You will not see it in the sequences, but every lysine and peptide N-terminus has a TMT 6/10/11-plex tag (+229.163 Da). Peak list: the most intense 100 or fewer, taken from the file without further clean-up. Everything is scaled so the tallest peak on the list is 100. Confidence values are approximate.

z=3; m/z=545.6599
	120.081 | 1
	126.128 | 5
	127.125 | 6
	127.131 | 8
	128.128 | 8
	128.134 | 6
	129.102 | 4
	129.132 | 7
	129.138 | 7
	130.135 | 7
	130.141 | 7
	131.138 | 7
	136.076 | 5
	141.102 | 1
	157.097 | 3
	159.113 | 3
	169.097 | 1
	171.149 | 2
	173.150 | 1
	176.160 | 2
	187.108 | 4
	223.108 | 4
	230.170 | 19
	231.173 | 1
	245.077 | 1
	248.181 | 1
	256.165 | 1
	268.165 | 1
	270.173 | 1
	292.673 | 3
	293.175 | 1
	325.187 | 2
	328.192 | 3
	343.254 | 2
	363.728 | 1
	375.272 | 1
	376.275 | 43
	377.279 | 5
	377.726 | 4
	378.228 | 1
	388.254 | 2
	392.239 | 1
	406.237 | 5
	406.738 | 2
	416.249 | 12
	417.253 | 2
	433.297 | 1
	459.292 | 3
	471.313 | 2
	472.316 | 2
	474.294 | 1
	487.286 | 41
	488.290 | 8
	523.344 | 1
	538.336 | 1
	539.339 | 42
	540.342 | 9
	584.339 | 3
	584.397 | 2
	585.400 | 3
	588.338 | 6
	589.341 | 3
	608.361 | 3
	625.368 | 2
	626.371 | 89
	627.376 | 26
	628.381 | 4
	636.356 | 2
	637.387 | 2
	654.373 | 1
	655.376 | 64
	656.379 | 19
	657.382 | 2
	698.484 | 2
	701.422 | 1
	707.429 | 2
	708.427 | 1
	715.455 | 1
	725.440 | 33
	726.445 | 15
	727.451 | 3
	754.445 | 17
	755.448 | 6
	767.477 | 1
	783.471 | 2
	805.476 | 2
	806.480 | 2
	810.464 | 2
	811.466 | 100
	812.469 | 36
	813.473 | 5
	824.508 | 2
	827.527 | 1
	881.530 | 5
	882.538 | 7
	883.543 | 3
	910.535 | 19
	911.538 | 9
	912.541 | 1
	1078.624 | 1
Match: WAPAVGVVSYK
Reliability: 0.99
Calculated mass: 1633.9598 Da; Precursor error: -1.2 ppm; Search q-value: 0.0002; Observed mass: 1633.958 Da; Stretches of unproven order: none
Marked peaks:
tag reporter: 126.128
tag reporter: 127.125
tag reporter: 127.131
tag reporter: 128.128
tag reporter: 128.134
internal VG-CO: 129.102
tag reporter: 129.132
tag reporter: 129.138
tag reporter: 130.135
tag reporter: 130.141
tag reporter: 131.138
Y immonium: 136.076
internal AP-CO: 141.102
internal VG: 157.097
internal VS-CO: 159.113
internal AP: 169.097
internal VS: 187.108
tag ion: 230.170
tag ion isotope: 231.173
internal VGV: 256.165
internal PAV: 268.165
y2^2+: 270.173
internal PAVG: 325.187
y1: 376.275
y1 isotope: 377.279
a1: 388.254
b1: 416.249
b1 isotope: 417.253
a2: 459.292
b2: 487.286
b2 isotope: 488.290
y2: 539.339
y2 isotope: 540.342
b3: 584.339
y3-H2O: 608.361
y3: 626.371
y3 isotope: 627.376
y3 2nd isotope: 628.381
b4: 655.376
b4 isotope: 656.379
b4 2nd isotope: 657.382
y4-H2O: 707.429
y4-H2O isotope: 708.427
y4: 725.440
a5: 726.445
a5 isotope: 727.451
b5: 754.445
b5 isotope: 755.448
a6: 783.471
b6: 811.466
b6 isotope: 812.469
b6 2nd isotope: 813.473
y5: 824.508
y6: 881.530
a7: 882.538
a7 isotope: 883.543
b7: 910.535
b7 isotope: 911.538
b7 2nd isotope: 912.541
b9-H2O: 1078.624

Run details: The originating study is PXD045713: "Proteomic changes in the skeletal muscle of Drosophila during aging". Sample species: Drosophila melanogaster. Sample conditions: run type: fraction series; strain: w1118; material: thorax (skeletal muscle), male; mixed conditions: age 1 week and 8 weeks; fraction: 14. enzyme=trypsin. The mass spectrometer used was Orbitrap Fusion, with HCD as the fragmentation method.